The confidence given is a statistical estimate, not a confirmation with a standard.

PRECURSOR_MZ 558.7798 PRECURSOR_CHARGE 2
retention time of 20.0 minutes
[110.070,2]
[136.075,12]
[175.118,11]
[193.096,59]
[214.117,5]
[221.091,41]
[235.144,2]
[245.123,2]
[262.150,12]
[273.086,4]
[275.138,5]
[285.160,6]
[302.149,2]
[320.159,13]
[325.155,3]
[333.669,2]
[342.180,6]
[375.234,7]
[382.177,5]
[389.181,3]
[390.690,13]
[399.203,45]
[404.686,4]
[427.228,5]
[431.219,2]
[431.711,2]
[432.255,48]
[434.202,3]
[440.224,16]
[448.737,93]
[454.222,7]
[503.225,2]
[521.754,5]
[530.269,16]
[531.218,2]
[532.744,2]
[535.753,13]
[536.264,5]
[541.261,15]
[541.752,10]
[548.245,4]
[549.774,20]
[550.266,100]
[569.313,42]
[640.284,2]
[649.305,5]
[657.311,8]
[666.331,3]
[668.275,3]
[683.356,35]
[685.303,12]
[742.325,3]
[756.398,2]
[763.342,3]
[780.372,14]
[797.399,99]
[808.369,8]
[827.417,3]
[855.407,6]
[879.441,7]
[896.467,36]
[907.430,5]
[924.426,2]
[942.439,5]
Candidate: GYVNNHGLSR
ID confidence: very high
Molecular formula: C47H73N17O15
Error: -1.9 ppm
Matched intensity: 88%
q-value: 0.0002
Order taken from the database: none
Fragment ions:
mz,ion
110.070,Imm-H
136.075,Imm-Y
175.118,y1
193.096,a2
214.117,internal VN
221.091,b2
245.123,y2-NH3
262.150,y2
285.160,y5++
302.149,b3-H2O
320.159,b3
333.669,y6-NH3++
342.180,y6++
375.234,y3
390.690,y7-NH3++
399.203,y7++
432.255,y4
434.202,b4
440.224,y8-NH3++
448.737,y8++
521.754,y9-NH3++
530.269,y9++
531.218,b5-NH3
548.245,b5
549.774,precursor-H2O++
550.266,precursor-NH3++
569.313,y5
657.311,a6
666.331,y6-NH3
668.275,b6-NH3
683.356,y6
685.303,b6
742.325,b7
780.372,y7-NH3
797.399,y7
827.417,a8
855.407,b8
879.441,y8-NH3
896.467,y8
924.426,b9-H2O
942.439,b9

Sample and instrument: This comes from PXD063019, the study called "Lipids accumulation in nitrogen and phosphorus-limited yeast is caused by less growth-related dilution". Species in the dataset: Yarrowia lipolytica and Rhodotorula toruloides. Sample conditions: strain: IFO0880; material: cells; method: label-free data-dependent acquisition, Orbitrap Fusion Lumos. Cleavage enzyme: trypsin. Fragmentation | HCD.